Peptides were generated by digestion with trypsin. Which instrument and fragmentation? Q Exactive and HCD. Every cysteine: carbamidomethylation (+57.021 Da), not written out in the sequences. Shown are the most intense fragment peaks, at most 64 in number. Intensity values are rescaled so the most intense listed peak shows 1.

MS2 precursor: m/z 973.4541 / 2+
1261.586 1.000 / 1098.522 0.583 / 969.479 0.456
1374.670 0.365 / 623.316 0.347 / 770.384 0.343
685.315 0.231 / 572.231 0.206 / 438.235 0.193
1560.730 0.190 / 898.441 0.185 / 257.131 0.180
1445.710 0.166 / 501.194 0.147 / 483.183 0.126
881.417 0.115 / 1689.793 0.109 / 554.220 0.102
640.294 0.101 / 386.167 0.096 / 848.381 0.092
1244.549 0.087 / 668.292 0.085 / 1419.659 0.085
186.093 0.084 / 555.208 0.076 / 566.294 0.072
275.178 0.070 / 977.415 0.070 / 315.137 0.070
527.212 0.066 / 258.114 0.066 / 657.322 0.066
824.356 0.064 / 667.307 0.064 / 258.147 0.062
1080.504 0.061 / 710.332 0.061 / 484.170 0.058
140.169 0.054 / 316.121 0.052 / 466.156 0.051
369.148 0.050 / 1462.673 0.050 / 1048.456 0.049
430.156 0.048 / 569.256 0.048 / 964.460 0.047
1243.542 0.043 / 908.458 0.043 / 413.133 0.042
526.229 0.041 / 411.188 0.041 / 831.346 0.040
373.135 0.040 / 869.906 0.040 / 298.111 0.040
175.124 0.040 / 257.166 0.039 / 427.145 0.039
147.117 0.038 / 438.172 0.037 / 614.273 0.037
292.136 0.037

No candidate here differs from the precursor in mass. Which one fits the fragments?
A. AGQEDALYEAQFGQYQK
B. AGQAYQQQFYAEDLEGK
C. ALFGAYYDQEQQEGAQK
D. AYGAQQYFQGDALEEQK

(A)
A count of matched b and y ions gives 18 for A, 1 for B, 1 for C and 0 for D.

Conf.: confident
Labelled peaks:
1261.586 → y10
1098.522 → y9
969.479 → y8
1374.670 → y11
623.316 → y5
770.384 → y6
685.315 → b7
572.231 → b6
438.235 → y3
1560.730 → y13
898.441 → y7
1445.710 → y12
501.194 → b5
483.183 → b5-H2O
881.417 → y7-NH3
554.220 → b6-H2O
386.167 → b4
848.381 → b8
1244.549 → y10-NH3
668.292 → b7-NH3
555.208 → b6-NH3
566.294 → y4
977.415 → b9
657.322 → a7
667.307 → b7-H2O
258.147 → y2-NH3
1080.504 → y9-H2O
484.170 → b5-NH3
1048.456 → b10
430.156 → GQED internal
831.346 → b8-NH3
373.135 → QED internal